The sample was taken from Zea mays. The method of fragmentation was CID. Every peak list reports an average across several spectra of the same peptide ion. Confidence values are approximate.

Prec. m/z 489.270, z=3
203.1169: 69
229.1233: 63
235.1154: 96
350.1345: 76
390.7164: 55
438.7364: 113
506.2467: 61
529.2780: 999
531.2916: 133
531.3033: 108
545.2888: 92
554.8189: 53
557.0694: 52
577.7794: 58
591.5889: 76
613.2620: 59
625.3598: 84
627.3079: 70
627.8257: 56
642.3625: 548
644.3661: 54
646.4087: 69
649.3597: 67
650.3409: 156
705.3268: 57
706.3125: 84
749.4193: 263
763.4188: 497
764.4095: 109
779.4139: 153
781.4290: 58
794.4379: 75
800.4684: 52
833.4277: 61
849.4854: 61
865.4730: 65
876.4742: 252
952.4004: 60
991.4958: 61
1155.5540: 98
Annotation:
m/z 529.2780: y4
m/z 642.3625: y5 +L
m/z 779.4139: y6 +H
m/z 876.4742: y7 +P
m/z 438.7364: y7++
m/z 991.4958: y8 +D
m/z 577.7794: y9++ +Y
m/z 627.3079: y10++ +V
m/z 229.1233: y2-NH3
m/z 235.1154: int(PH)
m/z 350.1345: int(DPH)
Likeliest peptide: VLVYDPHLPWAR [secure]
Modifications: none
Molecular formula: C71H104N18O16
Cleavages seen: 7 of 11
Order taken from the database: V1-L2, P9-R12